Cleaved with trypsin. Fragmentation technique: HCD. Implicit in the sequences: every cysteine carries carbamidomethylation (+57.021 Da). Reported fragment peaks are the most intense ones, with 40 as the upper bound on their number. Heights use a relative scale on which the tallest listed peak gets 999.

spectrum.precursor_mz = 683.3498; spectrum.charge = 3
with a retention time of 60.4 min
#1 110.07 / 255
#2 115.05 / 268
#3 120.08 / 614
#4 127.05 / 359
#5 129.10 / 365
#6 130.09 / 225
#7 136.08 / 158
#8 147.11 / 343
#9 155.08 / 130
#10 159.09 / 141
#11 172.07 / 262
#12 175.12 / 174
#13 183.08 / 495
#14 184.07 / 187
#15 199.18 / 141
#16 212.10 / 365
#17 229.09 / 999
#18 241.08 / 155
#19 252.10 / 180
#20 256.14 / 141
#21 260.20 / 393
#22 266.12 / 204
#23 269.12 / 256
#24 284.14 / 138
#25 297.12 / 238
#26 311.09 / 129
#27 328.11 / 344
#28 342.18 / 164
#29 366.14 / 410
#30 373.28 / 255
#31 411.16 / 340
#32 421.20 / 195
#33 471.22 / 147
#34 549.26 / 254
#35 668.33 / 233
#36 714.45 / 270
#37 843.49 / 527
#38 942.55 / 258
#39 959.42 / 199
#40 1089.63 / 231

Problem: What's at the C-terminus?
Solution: The residue is lysine (K).

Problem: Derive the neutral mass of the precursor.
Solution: 2047.028 Da, where the mass equals 3 times (m/z − 1.00728).

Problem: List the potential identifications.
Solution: [-17.0265]-QAGGNPWHQFVENNLILK
Reliability: very strong

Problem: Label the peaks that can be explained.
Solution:
229.09  internal NN
120.08  immonium F
843.49  y7+
183.08  b2+
260.20  y2+
129.10  y1-H2O+
212.10  a3+
147.11  y1+
411.16  b5+
714.45  y6+
115.05  internal GG
172.07  internal GN
942.55  y8+
269.12  a4+
373.28  y3+
110.07  immonium H
549.26  internal PWHQ
297.12  b4+
1089.63  y9+
130.09  y1-NH3+
266.12  internal HQ
959.42  b9+
421.20  internal PWH
342.18  internal NNL
471.22  internal ENNL
159.09  immonium W
256.14  internal PW-CO
284.14  internal PW
155.08  a2+

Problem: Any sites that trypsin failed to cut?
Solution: There are none.

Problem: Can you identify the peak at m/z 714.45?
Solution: m/z 714.45 = y6+; the last 6 residues (NNLILK), charge 1+.

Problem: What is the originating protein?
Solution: 3-phosphoinositide-dependent protein kinase 1 (PDPK1, O15530), residues 442 to 459.

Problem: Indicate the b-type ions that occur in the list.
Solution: b2, b4, b5 and b9.